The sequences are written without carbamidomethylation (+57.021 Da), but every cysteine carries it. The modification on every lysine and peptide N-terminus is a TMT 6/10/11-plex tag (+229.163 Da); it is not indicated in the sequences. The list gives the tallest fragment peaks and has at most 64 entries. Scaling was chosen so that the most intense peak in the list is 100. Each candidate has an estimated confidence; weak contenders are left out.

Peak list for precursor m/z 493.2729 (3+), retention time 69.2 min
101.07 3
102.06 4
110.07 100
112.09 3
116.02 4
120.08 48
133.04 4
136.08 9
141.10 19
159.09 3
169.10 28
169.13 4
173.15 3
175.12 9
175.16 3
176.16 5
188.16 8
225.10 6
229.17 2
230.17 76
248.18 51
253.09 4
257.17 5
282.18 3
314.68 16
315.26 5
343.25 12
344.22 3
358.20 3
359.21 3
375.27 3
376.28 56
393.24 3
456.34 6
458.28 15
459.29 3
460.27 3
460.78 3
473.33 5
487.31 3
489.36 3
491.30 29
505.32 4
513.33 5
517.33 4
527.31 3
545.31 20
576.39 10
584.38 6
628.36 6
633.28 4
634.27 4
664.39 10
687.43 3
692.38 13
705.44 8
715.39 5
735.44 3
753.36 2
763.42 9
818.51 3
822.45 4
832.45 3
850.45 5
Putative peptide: LDSFASHDK
Conf.: confident
Could also be: none close
Calculated monoisotopic mass: 1476.7978 Da
Precursor error: -0.7 ppm
Bond coverage: 8 of 8
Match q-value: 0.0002
Organism: Canis lupus
Observed mass: 1476.797 Da
Order taken from the database: none
Peak annotations:
- y1, 376.28
- y2, 491.30
- y3, 628.36
- y3++, 314.68
- y4, 715.39
- y4++, 358.20
- b1, 343.25
- b2, 458.28
- b3, 545.31
- b4, 692.38
- b5, 763.42
- b6, 850.45
- b6-H2O, 832.45
- a1, 315.26
- a4, 664.39
- a6, 822.45
- internal-SH, 225.10
- internal-HD, 253.09
- H immonium, 110.07
- F immonium, 120.08
- intact tag, 230.17

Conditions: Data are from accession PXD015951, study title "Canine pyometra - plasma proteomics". The origin of the sample is Canis lupus familiaris. Recorded for this sample: material: blood plasma. enzyme=trypsin. Acquired on Q Exactive Plus.